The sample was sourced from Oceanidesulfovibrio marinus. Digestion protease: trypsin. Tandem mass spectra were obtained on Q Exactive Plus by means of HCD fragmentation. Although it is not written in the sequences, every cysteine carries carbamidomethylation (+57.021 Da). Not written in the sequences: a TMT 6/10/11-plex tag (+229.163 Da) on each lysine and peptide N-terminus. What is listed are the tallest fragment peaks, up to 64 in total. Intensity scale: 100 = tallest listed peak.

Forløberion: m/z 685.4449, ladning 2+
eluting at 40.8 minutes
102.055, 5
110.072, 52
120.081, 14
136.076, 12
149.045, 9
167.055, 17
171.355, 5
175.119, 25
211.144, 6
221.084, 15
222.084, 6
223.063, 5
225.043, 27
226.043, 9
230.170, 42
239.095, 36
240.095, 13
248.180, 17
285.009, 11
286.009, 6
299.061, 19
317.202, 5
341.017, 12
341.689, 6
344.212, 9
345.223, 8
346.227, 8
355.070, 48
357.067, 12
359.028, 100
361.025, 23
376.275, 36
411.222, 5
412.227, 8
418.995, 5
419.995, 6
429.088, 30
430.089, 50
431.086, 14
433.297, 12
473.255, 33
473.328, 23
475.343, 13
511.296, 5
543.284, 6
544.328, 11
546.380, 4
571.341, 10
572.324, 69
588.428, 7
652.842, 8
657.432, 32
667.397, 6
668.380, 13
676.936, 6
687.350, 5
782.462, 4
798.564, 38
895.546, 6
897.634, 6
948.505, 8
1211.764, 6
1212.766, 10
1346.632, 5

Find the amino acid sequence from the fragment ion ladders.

The precursor m/z of 685.4449 at charge 2+ translates to a neutral mass of 1368.875 Da.

y ions, from the C-terminus, starting at water plus a proton (19.018):
y1 376.275: +357.257 = K(+229.16)
y2 475.343: +99.068 = V
y3 588.428: +113.085 = L/I
y5 798.564: +210.136 = a gap that could be L/I + P
y6 897.634: +99.070 = V
Mass difference, last y ion to MH+: 472.25 = a gap that could be D + Q, or E + N, or G + W, after taking off the terminal +229.16

From a start of one proton (1.007), the b ions read from the N-terminal end:
b1 344.212: +343.205 = N with the terminal +229.16
b2 473.255: +129.043 = E
b3 572.324: +99.069 = V
b5 782.462: +210.138 = a gap that could be L/I + P
b6 895.546: +113.084 = L/I
MH+ minus water minus the last b ion: 456.33 = a gap that could be K(+229.16) + V

So far the sequence reads NEV<gap 210.138>LVK, with masses in place of the unread parts. L is written for L/I.

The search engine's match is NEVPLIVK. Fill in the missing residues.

210.138 = PL (calculated 210.137)
Total: 1368.875 Da calculated, 1368.875 Da from the precursor.

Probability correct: 0.99
Assigned peaks: 102.055 immonium E, 230.170 whole tag, 344.212 b1+, 376.275 y1+, 473.255 b2+, 475.343 y2+, 544.328 a3+, 572.324 b3+, 588.428 y3+, 676.936 precursor-NH3++, 782.462 b5+, 798.564 y5+, 895.546 b6+, 897.634 y6+